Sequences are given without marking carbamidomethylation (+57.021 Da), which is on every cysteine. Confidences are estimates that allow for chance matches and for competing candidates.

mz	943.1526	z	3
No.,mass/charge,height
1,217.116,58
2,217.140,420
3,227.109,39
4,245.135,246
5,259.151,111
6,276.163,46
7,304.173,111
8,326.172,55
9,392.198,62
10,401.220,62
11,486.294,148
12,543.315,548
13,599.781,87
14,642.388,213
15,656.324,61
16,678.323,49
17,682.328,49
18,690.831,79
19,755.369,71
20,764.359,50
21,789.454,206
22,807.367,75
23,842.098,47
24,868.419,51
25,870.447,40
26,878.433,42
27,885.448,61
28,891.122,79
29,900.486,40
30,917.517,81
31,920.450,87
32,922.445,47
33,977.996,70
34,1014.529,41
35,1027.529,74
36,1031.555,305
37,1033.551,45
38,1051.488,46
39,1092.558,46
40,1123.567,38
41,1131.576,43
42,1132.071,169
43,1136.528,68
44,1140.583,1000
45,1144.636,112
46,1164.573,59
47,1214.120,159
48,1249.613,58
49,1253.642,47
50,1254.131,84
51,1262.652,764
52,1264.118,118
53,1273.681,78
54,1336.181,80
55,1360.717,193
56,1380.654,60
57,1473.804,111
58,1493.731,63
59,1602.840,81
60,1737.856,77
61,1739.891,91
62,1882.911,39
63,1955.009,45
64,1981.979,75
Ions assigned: internal PEV 326.17, internal FPF 392.20, b4 401.22, y4 486.29, y5 543.32, y6 642.39, internal PEVSQH 678.32, y7 789.45, y22^3 842.10, y15^2 870.45, y23^3 891.12, y8-NH3 900.49, y8 917.52, y17^2 978.00, y9-NH3 1014.53, y18^2 1027.53, y9 1031.56, y20-H2O^2 1131.58, y20-NH3^2 1132.07, y20^2 1140.58, y10 1144.64, y21^2 1214.12, y22-H2O^2 1253.64, y22-NH3^2 1254.13, y22^2 1262.65, y11 1273.68, y23^2 1336.18, y12 1360.72, y13 1473.80, y14 1602.84, y15 1739.89, y17 1955.01
Plausible peptides: {"GVFPFPEVSQHELSEINQFVGPLEK": "99%"}
Molecular formula: C131H195N31O39 | Precursor mass error: +4.6 ppm | Matched intensity: 67% | Bond coverage: 18 of 24 | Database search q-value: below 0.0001 | Protein: Complex I assembly factor ACAD9, mitochondrial (Acad9, Q8JZN5) | Protein's organism: Mus musculus | Order not shown by the fragments: G1-V2, P6-E7, S9-Q10, P22-K25

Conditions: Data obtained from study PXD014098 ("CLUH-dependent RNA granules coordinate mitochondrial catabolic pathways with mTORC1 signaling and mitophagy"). Taxon: Mus musculus. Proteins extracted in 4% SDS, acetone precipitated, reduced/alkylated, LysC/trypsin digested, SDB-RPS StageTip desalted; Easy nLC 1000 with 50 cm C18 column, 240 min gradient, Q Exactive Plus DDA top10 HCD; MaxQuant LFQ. Conditions of this sample: material: primary hepatocytes; genotype: liver-specific Cluh knockout. The digest was prepared with trypsin. Fragmentation type: HCD.